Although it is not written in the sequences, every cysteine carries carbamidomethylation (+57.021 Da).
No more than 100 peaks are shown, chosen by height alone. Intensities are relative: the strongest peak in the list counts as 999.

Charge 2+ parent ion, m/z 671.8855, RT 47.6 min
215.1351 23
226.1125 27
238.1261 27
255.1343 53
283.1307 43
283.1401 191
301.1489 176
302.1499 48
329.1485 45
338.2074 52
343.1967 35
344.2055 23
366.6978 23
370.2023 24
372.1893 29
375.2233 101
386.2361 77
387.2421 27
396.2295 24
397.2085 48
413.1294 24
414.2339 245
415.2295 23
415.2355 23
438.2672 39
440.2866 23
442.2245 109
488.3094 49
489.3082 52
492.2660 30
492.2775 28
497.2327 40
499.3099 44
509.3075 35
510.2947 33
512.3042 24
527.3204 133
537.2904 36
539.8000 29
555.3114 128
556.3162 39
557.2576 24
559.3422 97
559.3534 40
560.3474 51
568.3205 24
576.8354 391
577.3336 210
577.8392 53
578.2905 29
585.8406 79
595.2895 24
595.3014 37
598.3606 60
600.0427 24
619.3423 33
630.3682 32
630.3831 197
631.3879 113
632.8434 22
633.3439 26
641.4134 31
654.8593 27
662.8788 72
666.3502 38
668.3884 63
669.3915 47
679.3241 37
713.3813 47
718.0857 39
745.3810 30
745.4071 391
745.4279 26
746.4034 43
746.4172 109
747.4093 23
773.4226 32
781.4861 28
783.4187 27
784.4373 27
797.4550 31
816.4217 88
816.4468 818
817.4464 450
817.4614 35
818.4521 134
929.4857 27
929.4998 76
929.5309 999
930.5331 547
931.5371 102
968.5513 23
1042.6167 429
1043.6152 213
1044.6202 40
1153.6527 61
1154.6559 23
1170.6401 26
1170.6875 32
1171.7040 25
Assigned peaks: 929.5309 [y9], 816.4468 [y8], 930.5331 [y9 iso1], 817.4464 [y8 iso1], 1042.6167 [y10], 745.4071 [y7], 576.8354 [y11-18^2+], 414.2339 [b4], 1043.6152 [y10 iso1], 577.3336 [y11-18^2+ iso1], 630.3831 [y6], 283.1401 [b3-18], 301.1489 [b3], 818.4521 [y8 iso2], 527.3204 [b5], 631.3879 [y6 iso1], 746.4172 [y7 iso1], 931.5371 [y9 iso2], 375.2233 [y3], 559.3422 [y5], 585.8406 [y11^2+], 662.8788 [p-18^2+], 1153.6527 [y11-17], 598.3606 [b6], 577.8392 [y11-18^2+ iso2], 560.3474 [y5 iso1], 488.3094 [y4], 302.1499 [b3 iso1], 397.2085 [b4-17], 713.3813 [b7], 329.1485 [int. ADAA], 1044.6202 [y10 iso2], 509.3075 [b5-18], 343.1967 [int. TQI], 510.2947 [b5-17], 1170.6875 [y11], 396.2295 [b4-18], 968.5513 [b10], 415.2355 [b4 iso1], 1154.6559 [y11-17 iso1]
Candidate: ATQILADAALLDK
Probability: 99%
Theoretical neutral mass: 1341.7504 Da
Precursor mass error: +4.5 ppm
Bonds covered: 9 of 12
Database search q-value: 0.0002
Protein: Indolepyruvate oxidoreductase subunit IorB (NEF87_005011, A0ABY6HZF7)
Protein positions: 21-33
Organism: Candidatus Lokiarchaeum
Order not fixed by the main ion series: A1-T2, L11-K13

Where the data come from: The sample is from Candidatus Lokiarchaeum ossiferum. Digestion enzyme: trypsin. Spectra from timsTOF HT.